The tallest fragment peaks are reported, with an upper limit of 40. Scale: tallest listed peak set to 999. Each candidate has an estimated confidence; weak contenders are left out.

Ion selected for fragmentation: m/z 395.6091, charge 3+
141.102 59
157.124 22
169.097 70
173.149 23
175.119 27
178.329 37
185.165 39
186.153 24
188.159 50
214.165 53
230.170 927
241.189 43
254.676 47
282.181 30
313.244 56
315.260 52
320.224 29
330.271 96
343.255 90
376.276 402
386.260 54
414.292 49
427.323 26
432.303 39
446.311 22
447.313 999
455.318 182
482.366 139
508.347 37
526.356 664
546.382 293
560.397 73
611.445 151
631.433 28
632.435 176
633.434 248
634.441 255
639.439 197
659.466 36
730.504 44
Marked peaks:
376.276: y1+ +K(tmt)
447.313: y2+ +A
546.382: y3+ +V
659.466: y4+ +L
730.504: y5+ +A
455.318: b2+ +K(tmt)P
526.356: b3+ +A
639.439: b4+ +L
320.224: b4++
508.347: b3-H2O+
254.676: b3-H2O++
330.271: a1+
427.323: a2+
611.445: a4+
141.102: int PA-CO
169.097: int PA
282.181: int PAL
230.170: intact tag
Likeliest peptide: K(tmt)PALVAK(tmt)
Match confidence: fairly confident, 85%
Next best: another sequence or form (doubtful, 15%)
Mods: a TMT 6/10/11-plex tag on K1 and a TMT 6/10/11-plex tag on K7
Chemical formula: C50[13C]8H103N11[15N]2O12
Calculated monoisotopic mass: 1183.8058 Da
Cleavages seen: 5 of 6
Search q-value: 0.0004
Order not shown by the fragments: K1-P2

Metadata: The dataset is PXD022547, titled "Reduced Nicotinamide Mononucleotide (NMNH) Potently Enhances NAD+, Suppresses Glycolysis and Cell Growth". Organism of origin: Homo sapiens. Experimental condition: material: cultured cells. The protein sample was treated with trypsin for digestion. Tandem mass spectra were obtained on Orbitrap Fusion Lumos by means of HCD fragmentation.